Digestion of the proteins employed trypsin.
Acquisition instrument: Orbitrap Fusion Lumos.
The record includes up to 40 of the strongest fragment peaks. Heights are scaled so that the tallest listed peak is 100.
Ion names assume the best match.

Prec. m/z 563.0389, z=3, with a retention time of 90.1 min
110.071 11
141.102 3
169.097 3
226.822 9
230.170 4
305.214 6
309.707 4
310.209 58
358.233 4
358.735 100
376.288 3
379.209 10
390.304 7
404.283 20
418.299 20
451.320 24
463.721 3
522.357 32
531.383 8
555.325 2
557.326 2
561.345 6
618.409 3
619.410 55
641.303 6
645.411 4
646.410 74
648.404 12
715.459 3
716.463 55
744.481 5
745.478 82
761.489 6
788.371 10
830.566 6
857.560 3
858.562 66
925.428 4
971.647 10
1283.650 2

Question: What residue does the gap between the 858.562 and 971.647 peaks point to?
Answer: A gap of 113.085 fits leucine or isoleucine (L/I), residue mass 113.084.

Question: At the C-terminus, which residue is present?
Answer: Lysine, K.

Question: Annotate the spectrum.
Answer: y1 +K[+304.2071] (451.320), y2 +A (522.357), y3 +P (619.410), y3++ (310.209), y4 +P (716.463), y4++ (358.735), b1 +[+304.2071]-I (418.299), b2 +L (531.383), b3 +D (646.410), b4 +V (745.478), b5 +L (858.562), b6 +I (971.647), a1 (390.304), a3 (618.409), a5 (830.566), internal PA-CO (141.102), internal PA (169.097), whole tag (305.214)

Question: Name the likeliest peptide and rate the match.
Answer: [+304.2071]-ILDVLIPPAK[+304.2071] (99%)

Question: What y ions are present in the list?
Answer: y1, y2, y3 and y4.

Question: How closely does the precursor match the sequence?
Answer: The error is +0.5 ppm, given a calculated m/z of 563.0386.

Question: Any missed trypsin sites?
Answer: None present.